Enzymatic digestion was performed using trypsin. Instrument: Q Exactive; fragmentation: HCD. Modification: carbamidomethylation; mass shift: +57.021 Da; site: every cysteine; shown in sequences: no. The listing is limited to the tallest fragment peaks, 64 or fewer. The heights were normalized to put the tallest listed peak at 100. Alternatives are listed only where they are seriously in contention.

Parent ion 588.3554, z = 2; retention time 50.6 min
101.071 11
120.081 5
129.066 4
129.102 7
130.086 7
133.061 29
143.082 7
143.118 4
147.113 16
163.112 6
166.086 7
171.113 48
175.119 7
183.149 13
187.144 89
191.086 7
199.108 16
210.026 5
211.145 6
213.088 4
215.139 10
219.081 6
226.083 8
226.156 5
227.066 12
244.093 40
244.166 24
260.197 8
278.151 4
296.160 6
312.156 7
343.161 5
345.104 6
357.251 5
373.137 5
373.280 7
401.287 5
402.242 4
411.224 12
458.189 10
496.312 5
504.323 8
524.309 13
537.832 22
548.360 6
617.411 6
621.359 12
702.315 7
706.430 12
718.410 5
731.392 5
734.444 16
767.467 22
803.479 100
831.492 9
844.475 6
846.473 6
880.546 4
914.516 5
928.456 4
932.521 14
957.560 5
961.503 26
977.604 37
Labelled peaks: 147.11 = y1, 244.17 = y2, 357.25 = y3, 767.47 = y7, 880.55 = y8, 977.60 = y9, 537.83 = y10(2+), 199.11 = b2, 296.16 = b3, 129.10 = y1-H2O, 130.09 = y1-NH3, 226.16 = y2-H2O, 278.15 = b3-H2O, 171.11 = a2, 312.16 = int PDV, 411.22 = int PDVV, 524.31 = int PDVVL, 621.36 = int PLPDVV
Putative peptide: TPPLPDVVLPK
Certainty: 99%
Formula: C56H94N12O15
Mass error: +0.1 ppm
Matched intensity: 32%
Cleavages seen: 7 of 10
Neutral mass: 1174.696 Da